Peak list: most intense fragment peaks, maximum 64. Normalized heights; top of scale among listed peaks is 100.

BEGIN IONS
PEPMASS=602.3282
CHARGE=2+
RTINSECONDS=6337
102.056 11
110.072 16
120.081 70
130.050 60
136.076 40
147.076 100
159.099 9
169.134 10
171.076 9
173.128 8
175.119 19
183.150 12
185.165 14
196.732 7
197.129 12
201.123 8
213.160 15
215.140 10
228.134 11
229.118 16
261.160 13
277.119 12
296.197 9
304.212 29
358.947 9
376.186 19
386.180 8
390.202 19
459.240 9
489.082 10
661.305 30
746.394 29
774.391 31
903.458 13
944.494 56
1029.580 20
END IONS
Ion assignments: y1 at 147.08, b3 at 386.18, b5 at 661.31, b6 at 774.39, b8 at 944.49, y1-NH3 at 130.05, a6 at 746.39, Imm-F at 120.08
ID: RNDFQLIGIQ
Certainty: 99%
Competing matches: none close
Elemental formula: C53H86N16O16
Matched intensity: 50%
Bonds covered: 5 of 9
Precursor neutral mass: 1202.642 Da
Order taken from the database: R1-D3, F4-Q5, I7-G8

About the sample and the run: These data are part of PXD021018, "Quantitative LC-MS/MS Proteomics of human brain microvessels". Sample organism: Homo sapiens. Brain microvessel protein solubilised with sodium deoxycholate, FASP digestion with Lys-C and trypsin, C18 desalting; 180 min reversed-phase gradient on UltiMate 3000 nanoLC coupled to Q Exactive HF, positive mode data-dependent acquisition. Recorded for this sample: material: brain microvessels; extract: tryptic peptides (FASP). Protein digestion was performed with trypsin. These are HCD spectra acquired on Q Exactive HF.